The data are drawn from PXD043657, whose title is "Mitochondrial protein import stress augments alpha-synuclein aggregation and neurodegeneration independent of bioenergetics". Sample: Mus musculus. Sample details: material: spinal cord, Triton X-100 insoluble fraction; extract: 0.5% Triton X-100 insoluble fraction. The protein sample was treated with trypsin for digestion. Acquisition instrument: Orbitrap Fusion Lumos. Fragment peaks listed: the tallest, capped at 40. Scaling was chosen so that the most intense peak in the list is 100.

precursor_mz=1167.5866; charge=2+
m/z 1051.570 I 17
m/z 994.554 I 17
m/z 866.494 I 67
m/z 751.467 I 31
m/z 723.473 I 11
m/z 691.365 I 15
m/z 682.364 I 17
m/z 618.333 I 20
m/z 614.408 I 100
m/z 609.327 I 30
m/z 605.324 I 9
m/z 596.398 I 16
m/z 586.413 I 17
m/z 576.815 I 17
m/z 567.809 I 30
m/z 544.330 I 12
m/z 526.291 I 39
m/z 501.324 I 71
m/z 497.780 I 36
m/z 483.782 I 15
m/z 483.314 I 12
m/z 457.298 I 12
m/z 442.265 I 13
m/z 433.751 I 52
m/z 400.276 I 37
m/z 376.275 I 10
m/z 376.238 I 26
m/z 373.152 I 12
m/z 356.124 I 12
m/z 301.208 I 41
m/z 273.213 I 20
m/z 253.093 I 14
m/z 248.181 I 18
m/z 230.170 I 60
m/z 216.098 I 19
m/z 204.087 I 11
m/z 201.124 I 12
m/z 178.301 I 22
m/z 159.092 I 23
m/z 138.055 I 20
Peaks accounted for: b(1)+ (301.21), b(2)+ (400.28), b(3)+ (501.32), b(4)+ (614.41), b(5)+ (751.47), b(6)+ (866.49), b(7)+ (994.55), b(8)+ (1051.57), b(9)++ (576.82), b(11)++ (691.37), b(3)-H2O+ (483.31), b(4)-H2O+ (596.40), b(9)-H2O++ (567.81), b(10)-H2O++ (618.33), b(11)-H2O++ (682.36), a(1)+ (273.21), a(4)+ (586.41), a(5)+ (723.47), int. VT (201.12), int. SQ (216.10), int. HD (253.09), int. WAD (373.15), imm W (159.09), tag ion (230.17)
Proposed peptide: [+229.1629]-AVTLHDQGTTQWADLSSQF 99%
Modifications: a TMT 6/10/11-plex tag on the N-terminus | Elemental formula: C100[13C]4H157N26[15N]O34 | Error: +4.1 ppm | Intensity explained: 67% | Bonds covered: 10 of 18 | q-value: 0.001 | Termini: one end was not made by the enzyme